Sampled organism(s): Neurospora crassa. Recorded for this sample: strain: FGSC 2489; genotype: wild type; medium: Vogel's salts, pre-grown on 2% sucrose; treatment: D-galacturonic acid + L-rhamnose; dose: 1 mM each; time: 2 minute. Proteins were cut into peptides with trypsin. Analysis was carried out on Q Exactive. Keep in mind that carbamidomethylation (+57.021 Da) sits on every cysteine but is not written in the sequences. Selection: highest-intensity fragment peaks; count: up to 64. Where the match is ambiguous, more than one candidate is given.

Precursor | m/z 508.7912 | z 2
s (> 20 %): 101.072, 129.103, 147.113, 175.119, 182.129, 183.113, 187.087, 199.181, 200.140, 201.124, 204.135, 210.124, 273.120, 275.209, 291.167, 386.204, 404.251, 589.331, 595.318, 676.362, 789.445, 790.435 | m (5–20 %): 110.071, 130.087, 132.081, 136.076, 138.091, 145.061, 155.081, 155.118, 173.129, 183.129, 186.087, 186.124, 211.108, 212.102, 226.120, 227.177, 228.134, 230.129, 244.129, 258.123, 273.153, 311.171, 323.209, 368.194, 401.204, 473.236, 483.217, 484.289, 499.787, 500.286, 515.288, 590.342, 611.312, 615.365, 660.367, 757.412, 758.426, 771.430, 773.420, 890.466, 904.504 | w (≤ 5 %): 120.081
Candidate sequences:
- QVLSGQISGK [0.99]
Modifications: none
Molecular formula: C43H77N13O15
Calculated mass: 1015.5662 Da
Error: +1.6 ppm
Intensity explained: 65%
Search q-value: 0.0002
Protein match: Saccharopine dehydrogenase [NADP(+), L-glutamate-forming] (NCU03748, F5HDY3)
Location: 407-416
Peak assignments: a1 101.072, y1-H2O 129.103, y1-NH3 130.087, int(SG) 145.061, y1 147.113, int(LS-CO) 173.129, int(LS-H2O) 183.113, int(GQ) 186.087, y2-H2O 186.124, a2 200.140, int(LS) 201.124, y2 204.135, b2-H2O 210.124, b2-NH3 211.108, b2 228.134, int(SGQ) 273.120, y3-H2O 273.153, y3 291.167, b3-H2O 323.209, int(LSGQ) 386.204, y4 404.251, precursor-H2O(2+) 499.787, precursor-H2O(2+) isotope 500.286, y5-NH3 515.288, y6 589.331, b6-H2O 595.318, y7 676.362, y8-H2O 771.430, y8 789.445